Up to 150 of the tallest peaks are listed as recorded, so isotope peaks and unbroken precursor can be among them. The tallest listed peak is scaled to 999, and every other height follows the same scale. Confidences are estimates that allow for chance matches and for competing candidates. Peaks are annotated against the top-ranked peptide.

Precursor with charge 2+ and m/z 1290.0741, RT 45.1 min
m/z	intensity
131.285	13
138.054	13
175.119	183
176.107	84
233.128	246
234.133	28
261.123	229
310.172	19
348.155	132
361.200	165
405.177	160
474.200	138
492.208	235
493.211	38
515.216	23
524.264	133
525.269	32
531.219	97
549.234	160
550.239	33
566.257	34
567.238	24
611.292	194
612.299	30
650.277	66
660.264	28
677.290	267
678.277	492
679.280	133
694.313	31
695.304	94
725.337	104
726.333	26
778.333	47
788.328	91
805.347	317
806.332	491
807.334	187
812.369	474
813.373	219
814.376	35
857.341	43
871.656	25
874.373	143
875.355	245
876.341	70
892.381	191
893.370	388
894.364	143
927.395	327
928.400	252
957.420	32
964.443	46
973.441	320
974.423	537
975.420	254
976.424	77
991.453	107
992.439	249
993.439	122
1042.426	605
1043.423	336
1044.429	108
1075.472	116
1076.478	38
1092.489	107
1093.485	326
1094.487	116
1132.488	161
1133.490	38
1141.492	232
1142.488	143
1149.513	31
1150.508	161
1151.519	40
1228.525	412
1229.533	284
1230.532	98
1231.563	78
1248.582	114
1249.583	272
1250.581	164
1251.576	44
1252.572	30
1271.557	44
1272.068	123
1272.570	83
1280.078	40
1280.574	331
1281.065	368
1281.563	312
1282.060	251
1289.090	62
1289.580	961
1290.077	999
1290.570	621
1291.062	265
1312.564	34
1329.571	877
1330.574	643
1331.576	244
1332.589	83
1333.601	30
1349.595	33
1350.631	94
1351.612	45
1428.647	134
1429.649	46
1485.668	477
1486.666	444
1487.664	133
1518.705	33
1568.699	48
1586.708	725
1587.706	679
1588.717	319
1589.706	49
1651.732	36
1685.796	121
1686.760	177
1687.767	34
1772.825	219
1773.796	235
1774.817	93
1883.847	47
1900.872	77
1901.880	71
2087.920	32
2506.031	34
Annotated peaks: y_1 +R 175.119; y_2 +W 361.200; y_3 +Y 524.264; y_4 +S 611.292; y_5 +N 725.337; y_6 +S 812.369; y_7 +D 927.395; y_8 +D 1042.426; y_9 +V 1141.492; y_10 +S 1228.525; y_11 +T 1329.571; y_12 +V 1428.647; y_13 +G 1485.668; y_14 +T 1586.708; y_15 +V 1685.796; y_16 +S 1772.825; y_17 +Q 1900.872; b_14 1351.612; y_14-H2O 1568.699; y_17-NH3 1883.847; y_22-NH3++ 1150.508; b_9-H2O 876.341; prec++ 1290.077; y_3 13C 525.269; y_4 13C 612.299; y_6 13C 813.373; y_6 13C2 814.376; y_7 13C 928.400; y_8 13C 1043.423; y_8 13C2 1044.429; y_9 13C 1142.488; y_10 13C 1229.533; y_10 13C2 1230.532; prec++ 13C 1290.570; prec++ 13C2 1291.062; y_11 13C 1330.574; y_11 13C2 1331.576; y_11 13C3 1332.589; y_12 13C 1429.649; y_13 13C 1486.666; y_13 13C2 1487.664; y_14 13C 1587.706; y_14 13C2 1588.717; y_17 13C 1901.880
Peptide call: (+42.01)-YGSGSGQQSVTGVTSVDDSNSYWR
ID confidence: very likely
Modifications: acetylation on the N-terminus | Formula: C108H159N31O43 | Theoretical neutral mass: 2578.1208 Da | Bonds covered: 17 of 23 | From protein: Stromal cell-derived factor 2 (SDF2, Q99470) | Position in protein: 48-71 | Organism: Homo sapiens

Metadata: The sample under study is from Homo sapiens. The peptides come from proteins digested with trypsin. Acquired with HCD fragmentation.